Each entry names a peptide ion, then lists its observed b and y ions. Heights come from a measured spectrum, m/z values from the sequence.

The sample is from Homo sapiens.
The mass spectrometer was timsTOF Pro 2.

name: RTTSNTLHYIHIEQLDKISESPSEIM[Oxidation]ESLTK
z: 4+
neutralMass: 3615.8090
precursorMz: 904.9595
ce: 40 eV
MZ: [662.84, 783.88, 783.90, 904.48, 905.44, 911.47, 961.98, 961.99, 1026.01, 1026.04, 1053.51, 1074.53, 1090.54, 1147.08, 1187.62, 1282.66, 1324.68]
ab: [65, 93, 45, 100, 23, 45, 86, 87, 86, 70, 37, 6, 66, 55, 54, 46, 67]
ion: ["b(11)++", "y(14)++", "b(13)++", "b(15)++", "y(16)++", "b(8)+", "y(17)++", "b(16)++", "y(18)++", "b(17)++", "y(9)+", "b(9)+", "y(19)++", "y(20)++", "b(10)+", "b(22)++", "b(11)+"]

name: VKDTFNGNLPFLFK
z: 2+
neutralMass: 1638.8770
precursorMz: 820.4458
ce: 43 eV
MZ: [228.17, 294.18, 343.20, 407.27, 444.25, 554.33, 591.31, 651.39, 705.36, 762.38, 764.47, 878.51, 935.53, 989.51, 1049.58, 1086.56, 1196.65, 1297.69, 1346.71, 1412.72]
ab: [50, 70, 39, 88, 61, 39, 69, 80, 44, 35, 47, 69, 100, 36, 56, 11, 66, 55, 52, 41]
ion: ["b(2)+", "y(2)+", "b(3)+", "y(3)+", "b(4)+", "y(4)+", "b(5)+", "y(5)+", "b(6)+", "b(7)+", "y(6)+", "y(7)+", "y(8)+", "b(9)+", "y(9)+", "b(10)+", "y(10)+", "y(11)+", "b(12)+", "y(12)+"]

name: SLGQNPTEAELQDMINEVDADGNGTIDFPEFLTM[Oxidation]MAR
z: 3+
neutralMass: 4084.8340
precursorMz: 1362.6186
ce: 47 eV
MZ: [386.20, 500.25, 524.23, 625.28, 698.35, 738.36, 827.39, 885.43, 898.43, 1027.47, 1111.53, 1230.05, 1268.61, 1286.59, 1383.64, 1409.62, 1486.71]
ab: [40, 55, 41, 58, 35, 29, 51, 37, 55, 21, 100, 55, 14, 63, 6, 67, 39]
ion: ["b(4)+", "b(5)+", "y(4)+", "y(5)+", "b(7)+", "y(6)+", "b(8)+", "y(7)+", "b(9)+", "b(10)+", "y(9)+", "y(22)++", "b(12)+", "y(23)++", "b(13)+", "y(25)++", "y(12)+"]

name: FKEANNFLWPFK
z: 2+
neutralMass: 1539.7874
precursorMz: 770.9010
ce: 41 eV
MZ: [276.17, 294.18, 391.23, 405.21, 476.25, 577.31, 590.29, 690.40, 704.34, 837.47, 851.40, 951.51, 964.49, 1065.55, 1136.59, 1150.57, 1265.63, 1393.73]
ab: [12, 44, 43, 39, 19, 100, 24, 34, 27, 55, 9, 19, 14, 46, 29, 31, 30, 12]
ion: ["b(2)+", "y(2)+", "y(3)+", "b(3)+", "b(4)+", "y(4)+", "b(5)+", "y(5)+", "b(6)+", "y(6)+", "b(7)+", "y(7)+", "b(8)+", "y(8)+", "y(9)+", "b(9)+", "y(10)+", "y(11)+"]